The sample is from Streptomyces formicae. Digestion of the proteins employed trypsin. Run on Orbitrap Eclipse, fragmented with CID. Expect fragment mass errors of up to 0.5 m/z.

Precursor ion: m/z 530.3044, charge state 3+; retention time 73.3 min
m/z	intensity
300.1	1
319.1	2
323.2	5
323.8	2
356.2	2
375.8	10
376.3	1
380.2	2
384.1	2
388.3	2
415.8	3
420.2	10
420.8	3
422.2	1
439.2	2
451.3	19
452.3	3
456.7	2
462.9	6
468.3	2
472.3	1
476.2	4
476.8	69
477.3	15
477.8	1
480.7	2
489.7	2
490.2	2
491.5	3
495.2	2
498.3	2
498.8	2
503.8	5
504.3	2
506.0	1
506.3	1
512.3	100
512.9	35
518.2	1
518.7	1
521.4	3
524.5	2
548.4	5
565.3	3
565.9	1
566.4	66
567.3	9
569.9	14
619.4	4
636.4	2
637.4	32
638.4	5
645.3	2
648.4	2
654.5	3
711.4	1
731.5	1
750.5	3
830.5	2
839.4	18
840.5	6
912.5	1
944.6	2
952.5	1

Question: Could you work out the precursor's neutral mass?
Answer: Evaluating 3 × (m/z − 1.00728) gives 1587.891 Da.

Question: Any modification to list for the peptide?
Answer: Yes, namely a TMTpro tag on the N-terminus and a TMTpro tag on K8.

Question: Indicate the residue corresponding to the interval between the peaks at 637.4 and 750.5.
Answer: Here the gap is 113.1, a match for leucine or isoleucine (L/I) with its residue mass of 113.1.

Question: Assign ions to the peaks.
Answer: 451.3 y_1; 566.4 y_2; 637.4 y_3; 750.5 y_4; 375.8 y_4^2; 654.5 b_2; 839.4 b_4; 420.2 b_4^2; 476.8 b_5^2; 512.3 b_6^2; 569.9 b_7^2; 548.4 y_2-H2O; 619.4 y_3-H2O; 452.3 y_1+i; 567.3 y_2+i; 638.4 y_3+i; 840.5 b_4+i

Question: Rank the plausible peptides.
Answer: [+304.2071]-WYGQLADK[+304.2071] - 99%

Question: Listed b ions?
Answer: b2, b4, b5, b6 and b7.

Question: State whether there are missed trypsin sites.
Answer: The peptide contains none.

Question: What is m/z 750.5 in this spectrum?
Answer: The signal at m/z 750.5 corresponds to y_4, namely the last 4 residues (LADK), charge 1+.